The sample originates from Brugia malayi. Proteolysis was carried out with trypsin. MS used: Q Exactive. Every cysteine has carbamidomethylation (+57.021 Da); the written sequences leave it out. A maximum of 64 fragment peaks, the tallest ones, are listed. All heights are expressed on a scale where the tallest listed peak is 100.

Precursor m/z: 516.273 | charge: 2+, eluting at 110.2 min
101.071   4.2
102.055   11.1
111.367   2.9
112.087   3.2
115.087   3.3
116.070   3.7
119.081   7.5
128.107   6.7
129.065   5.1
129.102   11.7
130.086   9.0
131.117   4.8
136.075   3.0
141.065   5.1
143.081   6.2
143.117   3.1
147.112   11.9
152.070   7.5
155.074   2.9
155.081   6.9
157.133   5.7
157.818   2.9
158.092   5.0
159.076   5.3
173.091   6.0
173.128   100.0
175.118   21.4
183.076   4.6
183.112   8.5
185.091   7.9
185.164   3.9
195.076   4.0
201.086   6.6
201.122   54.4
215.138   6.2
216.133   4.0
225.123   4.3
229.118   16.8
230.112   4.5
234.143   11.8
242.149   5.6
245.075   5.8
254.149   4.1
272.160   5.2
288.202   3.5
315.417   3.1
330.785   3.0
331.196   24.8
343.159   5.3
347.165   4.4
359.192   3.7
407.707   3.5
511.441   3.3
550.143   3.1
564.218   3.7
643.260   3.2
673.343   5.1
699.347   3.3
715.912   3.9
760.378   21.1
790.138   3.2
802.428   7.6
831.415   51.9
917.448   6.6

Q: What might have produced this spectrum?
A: SLASLNDPSK
Estimated confidence: very strong

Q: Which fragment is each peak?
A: y1 = 147.112, y2 = 234.143, y3 = 331.196, y6 = 673.343, y7 = 760.378, y8 = 831.415, b2 = 201.122, b3 = 272.160, b4 = 359.192, y1-H2O = 129.102, y1-NH3 = 130.086, y2-H2O = 216.133, b2-H2O = 183.112, b3-H2O = 254.149, a2 = 173.128, int(AS-H2O) = 141.065, int(AS) = 159.076, int(PS) = 185.091, int(LND) = 343.159

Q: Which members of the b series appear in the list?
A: b2, b3 and b4.

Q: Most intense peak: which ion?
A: That's a2 at m/z 173.128, in other words the first 2 residues (SL), charge 1+, minus CO.

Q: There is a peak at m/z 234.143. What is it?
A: Ion y2 is the peak at m/z 234.143: the last 2 residues (SK), charge 1+.